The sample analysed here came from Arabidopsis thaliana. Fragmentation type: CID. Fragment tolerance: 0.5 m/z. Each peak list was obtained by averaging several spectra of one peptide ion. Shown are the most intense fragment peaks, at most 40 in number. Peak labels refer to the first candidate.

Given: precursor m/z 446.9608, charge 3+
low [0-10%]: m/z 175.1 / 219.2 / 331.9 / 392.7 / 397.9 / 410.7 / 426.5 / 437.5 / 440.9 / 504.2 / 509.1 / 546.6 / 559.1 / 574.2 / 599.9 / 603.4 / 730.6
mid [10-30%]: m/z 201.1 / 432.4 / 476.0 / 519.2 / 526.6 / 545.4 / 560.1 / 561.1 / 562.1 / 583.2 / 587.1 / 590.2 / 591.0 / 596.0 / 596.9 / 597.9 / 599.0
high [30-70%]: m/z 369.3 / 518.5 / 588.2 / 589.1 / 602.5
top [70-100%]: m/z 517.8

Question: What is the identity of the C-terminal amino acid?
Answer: R, that is, arginine.

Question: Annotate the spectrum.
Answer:
ion	m/z
y1 +R	175.1
y5	545.4
y6 +G	602.5
b1++ +(itraq8)-K(itraq8)	369.3
b2++ +G	397.9
b3++ +G	426.5
b4++ +V	476.0
b5++ +T	526.6
b6++ +L	583.2
prec-H2O+++	440.9
y6 isotope	603.4

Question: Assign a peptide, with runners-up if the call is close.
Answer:
* (itraq8)-K(itraq8)GGVTLR: 99%